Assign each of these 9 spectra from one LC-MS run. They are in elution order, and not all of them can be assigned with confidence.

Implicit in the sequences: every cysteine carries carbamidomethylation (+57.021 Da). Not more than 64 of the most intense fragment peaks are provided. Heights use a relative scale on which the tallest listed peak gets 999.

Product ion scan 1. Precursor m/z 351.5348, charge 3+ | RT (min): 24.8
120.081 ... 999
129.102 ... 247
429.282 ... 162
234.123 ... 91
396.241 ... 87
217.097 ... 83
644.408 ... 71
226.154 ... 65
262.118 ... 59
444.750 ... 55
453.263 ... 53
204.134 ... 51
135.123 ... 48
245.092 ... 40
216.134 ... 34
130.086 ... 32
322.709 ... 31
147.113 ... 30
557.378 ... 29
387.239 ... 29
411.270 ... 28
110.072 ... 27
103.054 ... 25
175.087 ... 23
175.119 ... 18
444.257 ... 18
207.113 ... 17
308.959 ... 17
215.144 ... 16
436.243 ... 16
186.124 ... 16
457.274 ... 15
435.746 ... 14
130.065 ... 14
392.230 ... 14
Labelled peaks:
* 120.081 = immonium F
* 129.102 = y1-H2O
* 429.282 = y4
* 234.123 = a2
* 396.241 = y7^2
* 644.408 = y6
* 226.154 = int(KP)
* 262.118 = b2
* 444.750 = y8-NH3^2
* 453.263 = y8^2
* 204.134 = y2
* 245.092 = b2-NH3
* 216.134 = int(SK)
* 130.086 = y1-NH3
* 322.709 = y6^2
* 147.113 = y1
* 557.378 = y5
* 387.239 = y7-H2O^2
* 411.270 = y4-H2O
* 444.257 = y8-H2O^2
* 215.144 = y4^2
* 186.124 = y2-H2O
First choice: FNFSKPKGK
Match probability: 0.99
Next best: none close
Cleavages seen: 7 of 8
Protein: Neuroblast differentiation-associated protein AHNAK (AHNAK, Q09666)
Observed mass: 1051.583 Da

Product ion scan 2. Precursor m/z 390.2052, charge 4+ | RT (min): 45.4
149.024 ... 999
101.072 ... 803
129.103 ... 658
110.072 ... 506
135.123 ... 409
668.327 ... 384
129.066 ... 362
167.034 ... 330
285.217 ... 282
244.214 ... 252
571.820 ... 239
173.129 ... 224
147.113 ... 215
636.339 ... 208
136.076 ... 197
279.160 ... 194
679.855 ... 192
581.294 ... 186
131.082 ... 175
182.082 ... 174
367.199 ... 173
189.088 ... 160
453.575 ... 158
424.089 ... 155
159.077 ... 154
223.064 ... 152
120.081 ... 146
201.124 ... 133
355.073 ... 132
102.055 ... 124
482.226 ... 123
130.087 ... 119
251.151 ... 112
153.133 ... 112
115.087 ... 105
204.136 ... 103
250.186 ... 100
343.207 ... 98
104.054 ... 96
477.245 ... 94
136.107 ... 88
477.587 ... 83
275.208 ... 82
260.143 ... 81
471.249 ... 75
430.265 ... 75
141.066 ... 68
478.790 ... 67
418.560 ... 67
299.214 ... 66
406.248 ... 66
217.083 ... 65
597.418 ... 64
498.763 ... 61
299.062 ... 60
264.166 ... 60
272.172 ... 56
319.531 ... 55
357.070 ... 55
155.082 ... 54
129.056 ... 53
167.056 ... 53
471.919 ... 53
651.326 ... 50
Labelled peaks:
* 101.072 = a2
* 129.103 = y1-H2O
* 110.072 = immonium H
* 129.066 = b2
* 571.820 = y10^2
* 147.113 = y1
* 636.339 = y11^2
* 679.855 = y12^2
* 453.575 = y12^3
* 102.055 = immonium E
* 130.087 = y1-NH3
* 104.054 = immonium M
* 275.208 = y2
* 406.248 = y3
First choice: GAASEAGRAMHLMKK
Match probability: 0.99
Next best: none close
Cleavages seen: 7 of 14
Protein: Protein FAM50A (FAM50A, Q14320)
Observed mass: 1556.792 Da

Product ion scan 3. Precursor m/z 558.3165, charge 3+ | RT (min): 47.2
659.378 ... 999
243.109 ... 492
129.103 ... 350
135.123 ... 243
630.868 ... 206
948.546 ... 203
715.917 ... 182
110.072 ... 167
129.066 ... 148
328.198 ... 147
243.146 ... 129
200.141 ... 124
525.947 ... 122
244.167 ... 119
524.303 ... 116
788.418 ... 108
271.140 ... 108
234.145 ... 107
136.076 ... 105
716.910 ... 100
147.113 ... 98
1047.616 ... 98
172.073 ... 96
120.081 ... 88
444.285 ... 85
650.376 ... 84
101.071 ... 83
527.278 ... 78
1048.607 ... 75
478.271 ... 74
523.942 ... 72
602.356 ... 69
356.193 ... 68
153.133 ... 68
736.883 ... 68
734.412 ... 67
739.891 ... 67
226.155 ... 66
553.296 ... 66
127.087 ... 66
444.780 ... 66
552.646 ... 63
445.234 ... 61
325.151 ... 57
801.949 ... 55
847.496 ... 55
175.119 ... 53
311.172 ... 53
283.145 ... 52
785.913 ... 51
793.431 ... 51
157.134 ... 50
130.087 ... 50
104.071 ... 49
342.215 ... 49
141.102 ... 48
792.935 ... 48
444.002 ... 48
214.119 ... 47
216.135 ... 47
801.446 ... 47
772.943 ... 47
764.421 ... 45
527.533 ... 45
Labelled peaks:
* 659.378 = y13^2
* 243.109 = b3
* 129.103 = y1-H2O
* 630.868 = y12^2
* 948.546 = y8
* 715.917 = y14^2
* 129.066 = b2
* 328.198 = a4
* 524.303 = y9^2
* 271.140 = int(GGGV)
* 234.145 = y2
* 147.113 = y1
* 1047.616 = y9
* 172.073 = int(GN)
* 650.376 = y13-H2O^2
* 101.071 = a2
* 602.356 = y11^2
* 356.193 = b4
* 734.412 = y6
* 552.646 = p-NH3^3
* 801.949 = y16^2 13C
* 847.496 = y7
* 793.431 = y16-NH3^2 13C
* 130.087 = y1-NH3
* 792.935 = y16-NH3^2
* 214.119 = int(GGV)
* 216.135 = y2-H2O
* 801.446 = y16^2
* 772.943 = y15^2
* 764.421 = y15-NH3^2
First choice: AGNLGGGVVTIERSKSK
Match probability: 0.99
Next best: none close
Cleavages seen: 12 of 16
Protein: Large ribosomal subunit protein eL22 (RPL22, P35268)
Observed mass: 1671.928 Da

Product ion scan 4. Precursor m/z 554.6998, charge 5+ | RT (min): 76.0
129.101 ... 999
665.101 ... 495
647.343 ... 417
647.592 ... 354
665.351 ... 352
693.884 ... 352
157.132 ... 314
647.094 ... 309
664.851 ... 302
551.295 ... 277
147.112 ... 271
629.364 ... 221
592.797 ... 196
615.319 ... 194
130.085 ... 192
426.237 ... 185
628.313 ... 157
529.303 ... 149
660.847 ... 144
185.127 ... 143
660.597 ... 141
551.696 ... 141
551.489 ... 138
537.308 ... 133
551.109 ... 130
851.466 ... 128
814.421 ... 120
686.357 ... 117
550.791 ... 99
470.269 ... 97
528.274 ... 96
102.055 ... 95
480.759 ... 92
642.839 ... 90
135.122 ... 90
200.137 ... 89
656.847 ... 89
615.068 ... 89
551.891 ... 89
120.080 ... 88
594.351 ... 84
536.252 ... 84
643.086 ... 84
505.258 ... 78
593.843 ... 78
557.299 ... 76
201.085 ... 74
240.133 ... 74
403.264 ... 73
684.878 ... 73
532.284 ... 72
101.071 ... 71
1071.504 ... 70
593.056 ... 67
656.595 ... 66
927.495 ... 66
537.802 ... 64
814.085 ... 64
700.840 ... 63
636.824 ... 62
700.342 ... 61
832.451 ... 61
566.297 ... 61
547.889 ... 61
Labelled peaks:
* 129.101 = y1-H2O
* 693.884 = y12^2
* 157.132 = a2
* 551.295 = p-NH3^5
* 147.112 = y1
* 629.364 = y11^2
* 592.797 = b10^2
* 130.085 = y1-NH3
* 628.313 = b11^2
* 529.303 = y14^3
* 185.127 = b2
* 537.308 = y9^2
* 528.274 = b9^2
* 102.055 = immonium E
* 480.759 = y8^2
* 593.843 = y10^2
* 403.264 = y3
* 684.878 = y12-H2O^2
* 101.071 = immonium Q
* 832.451 = y7
* 566.297 = b15^3
First choice: LAKERQEAEEAKEALLQASRDQKK
Match probability: 0.99
Next best: none close
Cleavages seen: 12 of 23
Protein: Moesin (MSN, P26038)
Observed mass: 2768.463 Da

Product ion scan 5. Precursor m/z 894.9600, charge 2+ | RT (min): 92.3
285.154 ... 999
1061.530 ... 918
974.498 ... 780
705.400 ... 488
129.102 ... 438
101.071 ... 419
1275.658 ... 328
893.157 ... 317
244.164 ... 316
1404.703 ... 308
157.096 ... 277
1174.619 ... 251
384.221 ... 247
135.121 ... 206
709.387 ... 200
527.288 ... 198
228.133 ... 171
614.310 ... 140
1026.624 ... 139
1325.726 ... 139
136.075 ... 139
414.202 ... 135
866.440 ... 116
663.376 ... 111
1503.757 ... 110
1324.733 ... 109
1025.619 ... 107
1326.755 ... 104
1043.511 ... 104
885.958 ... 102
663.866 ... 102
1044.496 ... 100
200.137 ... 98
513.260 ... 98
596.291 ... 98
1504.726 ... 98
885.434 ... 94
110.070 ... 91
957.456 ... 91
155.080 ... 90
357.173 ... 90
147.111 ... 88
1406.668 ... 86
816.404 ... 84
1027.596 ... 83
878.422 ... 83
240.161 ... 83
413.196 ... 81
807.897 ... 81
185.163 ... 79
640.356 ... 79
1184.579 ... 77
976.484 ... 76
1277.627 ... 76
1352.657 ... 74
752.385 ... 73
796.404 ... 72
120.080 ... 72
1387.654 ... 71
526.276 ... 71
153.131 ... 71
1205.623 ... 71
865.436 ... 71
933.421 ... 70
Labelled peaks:
* 285.154 = b3
* 1061.530 = y10
* 974.498 = y9
* 705.400 = y6
* 129.102 = a2
* 101.071 = immonium Q
* 1275.658 = y12
* 244.164 = y2
* 1404.703 = y13
* 157.096 = b2
* 1174.619 = y11
* 384.221 = b4
* 709.387 = b7-H2O
* 228.133 = int(VQ)
* 614.310 = b6
* 1503.757 = y14
* 1043.511 = y10-H2O
* 1044.496 = y10-NH3
* 200.137 = int(VQ-CO)
* 513.260 = b5
* 155.080 = int(PG)
* 357.173 = int(QVE)
* 147.111 = y1
* 807.897 = y15-NH3^2
* 752.385 = y14^2
* 120.080 = immonium F
First choice: GVQVETISPGDGRTFPK isolated at M+1
Match probability: 0.90
Next best: none close
Cleavages seen: 10 of 16
Protein: Peptidyl-prolyl cis-trans isomerase FKBP1A (FKBP1A, P62942)
Observed mass: 1787.905 Da (M+1 peak)

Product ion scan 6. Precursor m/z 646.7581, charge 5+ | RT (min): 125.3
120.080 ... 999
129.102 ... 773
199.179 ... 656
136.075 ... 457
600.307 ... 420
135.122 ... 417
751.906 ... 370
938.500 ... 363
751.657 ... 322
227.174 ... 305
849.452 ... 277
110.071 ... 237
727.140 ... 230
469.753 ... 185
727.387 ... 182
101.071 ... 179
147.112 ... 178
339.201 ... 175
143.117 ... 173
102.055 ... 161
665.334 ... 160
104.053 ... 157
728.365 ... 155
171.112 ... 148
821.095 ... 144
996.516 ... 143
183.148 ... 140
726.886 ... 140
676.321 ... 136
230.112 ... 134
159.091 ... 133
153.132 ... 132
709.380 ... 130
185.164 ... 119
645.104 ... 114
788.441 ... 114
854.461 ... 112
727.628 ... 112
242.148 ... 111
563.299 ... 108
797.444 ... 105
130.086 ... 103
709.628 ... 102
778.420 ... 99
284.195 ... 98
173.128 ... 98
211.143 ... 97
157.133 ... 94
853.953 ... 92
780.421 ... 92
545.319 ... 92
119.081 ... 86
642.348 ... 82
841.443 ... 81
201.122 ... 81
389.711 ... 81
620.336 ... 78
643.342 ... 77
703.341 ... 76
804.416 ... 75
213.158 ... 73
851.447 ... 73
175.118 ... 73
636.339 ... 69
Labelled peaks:
* 129.102 = y1-H2O
* 199.179 = a2
* 136.075 = immonium Y
* 227.174 = b2
* 110.071 = immonium H
* 147.112 = y1
* 102.055 = immonium E
* 104.053 = immonium M
* 821.095 = y22^3
* 676.321 = y7
* 230.112 = int(AGT)
* 563.299 = y11^2
* 130.086 = y1-NH3
* 284.195 = int(IVA)
* 804.416 = y8
First choice: LIVALMKPSRLYDAYELKHALKGAGTNEK
Match probability: 0.60
Next best: other (confidence 0.40)
Observed mass: 3228.754 Da

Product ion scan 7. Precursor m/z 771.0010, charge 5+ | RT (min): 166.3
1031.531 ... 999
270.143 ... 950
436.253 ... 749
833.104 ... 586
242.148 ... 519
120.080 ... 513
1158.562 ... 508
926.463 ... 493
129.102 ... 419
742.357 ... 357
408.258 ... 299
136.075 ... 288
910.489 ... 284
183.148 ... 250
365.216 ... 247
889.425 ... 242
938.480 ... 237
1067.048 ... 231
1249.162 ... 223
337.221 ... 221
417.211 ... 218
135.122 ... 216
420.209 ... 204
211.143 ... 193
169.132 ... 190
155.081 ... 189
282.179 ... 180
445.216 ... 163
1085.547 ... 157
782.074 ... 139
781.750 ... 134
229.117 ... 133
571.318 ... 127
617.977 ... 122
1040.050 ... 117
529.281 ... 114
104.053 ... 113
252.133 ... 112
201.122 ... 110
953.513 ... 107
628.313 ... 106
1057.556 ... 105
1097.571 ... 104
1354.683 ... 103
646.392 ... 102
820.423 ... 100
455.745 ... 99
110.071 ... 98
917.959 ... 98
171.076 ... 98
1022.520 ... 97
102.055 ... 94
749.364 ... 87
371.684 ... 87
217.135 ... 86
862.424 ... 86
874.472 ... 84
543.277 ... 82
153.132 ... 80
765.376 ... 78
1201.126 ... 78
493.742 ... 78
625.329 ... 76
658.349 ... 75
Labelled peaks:
* 1031.531 = y17^2
* 270.143 = b3
* 436.253 = int(PGPLA)
* 833.104 = y22^3
* 242.148 = a3
* 120.080 = immonium F
* 1158.562 = b11
* 926.463 = y15^2
* 129.102 = y1-H2O
* 136.075 = immonium Y
* 183.148 = int(PL-CO)
* 365.216 = int(PGPL)
* 1067.048 = y18^2
* 1249.162 = y22^2
* 417.211 = b4
* 211.143 = int(PL)
* 155.081 = int(GP)
* 282.179 = int(PLA)
* 781.750 = y20^3
* 617.977 = y15^3
* 1040.050 = b21-H2O^2
* 104.053 = immonium M
* 252.133 = b3-H2O
* 628.313 = b12^2
* 1097.571 = b22-H2O^2
* 1354.683 = b13
* 820.423 = y13^2
* 171.076 = b2
* 1022.520 = y17-H2O^2
* 102.055 = immonium E
First choice: [Acetyl]-AGVFPYRGPGNPVPGPLAPLPDYMSEEKLQEKARK
Match probability: 0.90
Next best: none close
Cleavages seen: 11 of 34
Protein: Pre-mRNA-processing-splicing factor 8 (PRPF8, Q6P2Q9)
Observed mass: 3849.969 Da

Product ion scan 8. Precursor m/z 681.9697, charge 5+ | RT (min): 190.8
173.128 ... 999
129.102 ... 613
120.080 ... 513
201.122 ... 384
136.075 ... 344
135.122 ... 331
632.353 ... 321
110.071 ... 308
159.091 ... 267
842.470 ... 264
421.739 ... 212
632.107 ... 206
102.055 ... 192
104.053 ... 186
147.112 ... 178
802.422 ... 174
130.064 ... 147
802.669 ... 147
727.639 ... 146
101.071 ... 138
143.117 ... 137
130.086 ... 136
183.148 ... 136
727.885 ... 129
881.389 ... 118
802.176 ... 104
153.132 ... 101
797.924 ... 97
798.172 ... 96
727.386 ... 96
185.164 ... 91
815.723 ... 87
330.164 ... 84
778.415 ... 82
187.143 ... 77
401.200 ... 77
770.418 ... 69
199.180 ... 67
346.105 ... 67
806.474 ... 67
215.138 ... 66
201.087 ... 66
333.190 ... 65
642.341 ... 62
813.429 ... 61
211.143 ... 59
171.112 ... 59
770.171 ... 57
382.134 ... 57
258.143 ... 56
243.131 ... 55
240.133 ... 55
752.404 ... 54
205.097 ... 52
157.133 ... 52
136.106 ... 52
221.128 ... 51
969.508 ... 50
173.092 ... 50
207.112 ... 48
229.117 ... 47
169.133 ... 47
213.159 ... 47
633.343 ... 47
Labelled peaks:
* 173.128 = a2
* 129.102 = y1-H2O
* 201.122 = b2
* 110.071 = immonium H
* 159.091 = immonium W
* 842.470 = y7
* 421.739 = y7^2
* 102.055 = immonium E
* 147.112 = y1
* 130.086 = y1-NH3
* 881.389 = b8
* 330.164 = b3
* 401.200 = b4
* 333.190 = y2
* 382.134 = int(HED)
* 969.508 = y25^3
First choice: SIEAVHEDIRVLSEDAIRTATEKPLGELWK
Match probability: 0.90
Next best: none close
Cleavages seen: 8 of 29
Protein: Thymidylate kinase (DTYMK, P23919)
Observed mass: 3404.812 Da

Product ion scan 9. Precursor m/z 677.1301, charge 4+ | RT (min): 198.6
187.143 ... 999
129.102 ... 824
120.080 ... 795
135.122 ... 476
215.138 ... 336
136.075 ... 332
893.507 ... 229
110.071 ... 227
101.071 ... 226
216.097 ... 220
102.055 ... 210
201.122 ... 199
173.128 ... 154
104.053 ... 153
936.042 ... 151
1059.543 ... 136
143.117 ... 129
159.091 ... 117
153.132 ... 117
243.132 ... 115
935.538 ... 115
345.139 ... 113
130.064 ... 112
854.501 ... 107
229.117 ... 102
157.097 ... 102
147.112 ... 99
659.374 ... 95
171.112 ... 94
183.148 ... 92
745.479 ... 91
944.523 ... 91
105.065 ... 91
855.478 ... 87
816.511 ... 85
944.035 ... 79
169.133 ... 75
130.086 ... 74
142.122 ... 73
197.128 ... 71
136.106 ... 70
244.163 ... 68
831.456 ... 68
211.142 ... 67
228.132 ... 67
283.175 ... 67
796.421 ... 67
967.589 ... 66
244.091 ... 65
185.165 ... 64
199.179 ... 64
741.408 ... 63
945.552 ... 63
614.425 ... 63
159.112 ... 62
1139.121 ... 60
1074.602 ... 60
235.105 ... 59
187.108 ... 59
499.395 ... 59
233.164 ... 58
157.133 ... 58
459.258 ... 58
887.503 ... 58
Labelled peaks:
* 187.143 = a2
* 129.102 = y1-H2O
* 120.080 = immonium F
* 215.138 = b2
* 893.507 = y15^2
* 101.071 = immonium Q
* 102.055 = immonium E
* 345.139 = int(SQE)
* 147.112 = y1
* 944.035 = y16^2
* 130.086 = y1-NH3
* 197.128 = b2-H2O
* 283.175 = int(PGK)
* 459.258 = int(FLTP)
* 887.503 = y7
First choice: TISQEFLTPGKLEINFEELLKQK
Match probability: 0.60
Next best: other (confidence 0.40)
Observed mass: 2704.491 Da

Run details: Taxonomy: Homo sapiens. The proteins underwent trypsin digestion. How were the ions fragmented? By HCD.